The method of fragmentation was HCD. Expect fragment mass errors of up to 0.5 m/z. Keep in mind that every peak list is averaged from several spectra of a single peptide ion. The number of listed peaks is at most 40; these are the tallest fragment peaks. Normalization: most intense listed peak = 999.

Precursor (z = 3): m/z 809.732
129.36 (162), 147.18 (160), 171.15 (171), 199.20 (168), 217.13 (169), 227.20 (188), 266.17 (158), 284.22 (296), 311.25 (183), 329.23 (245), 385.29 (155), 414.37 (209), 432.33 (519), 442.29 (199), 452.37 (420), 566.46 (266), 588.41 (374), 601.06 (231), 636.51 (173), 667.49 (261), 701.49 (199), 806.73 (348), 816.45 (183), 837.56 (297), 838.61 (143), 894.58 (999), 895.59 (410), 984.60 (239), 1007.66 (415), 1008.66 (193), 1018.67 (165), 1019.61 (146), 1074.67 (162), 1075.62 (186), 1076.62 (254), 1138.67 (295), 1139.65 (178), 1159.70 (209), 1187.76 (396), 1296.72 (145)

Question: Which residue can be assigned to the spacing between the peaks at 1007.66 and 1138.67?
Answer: The distance between the peaks is 131.01, which fits the residue mass of methionine (M), 131.04.

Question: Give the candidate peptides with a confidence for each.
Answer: LGSALMQDPAM[Oxidation]SAMLGGLTNPAHK
Certainty: 95%

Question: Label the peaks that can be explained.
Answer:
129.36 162 none
147.18 160 y1
171.15 171 b2
199.20 168 none
217.13 169 none
227.20 188 none
266.17 158 y2-H2O
284.22 296 y2
311.25 183 b4-H2O
329.23 245 b4
385.29 155 none
414.37 209 a5
432.33 519 none
442.29 199 b5
452.37 420 y4
566.46 266 y5
588.41 374 none
601.06 231 b12-H2O++
636.51 173 b13-H2O++
667.49 261 y6
701.49 199 b7
806.73 348 y16++
816.45 183 b8
837.56 297 y8
838.61 143 y8 isotope
894.58 999 y9
895.59 410 y9 isotope
984.60 239 b10
1007.66 415 y10
1008.66 193 y10 isotope
1018.67 165 none
1019.61 146 none
1074.67 162 none
1075.62 186 none
1076.62 254 y21-H2O++
1138.67 295 y11
1139.65 178 y11 isotope
1159.70 209 none
1187.76 396 none
1296.72 145 y13

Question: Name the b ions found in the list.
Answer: b2, b4, b5, b7, b8 and b10.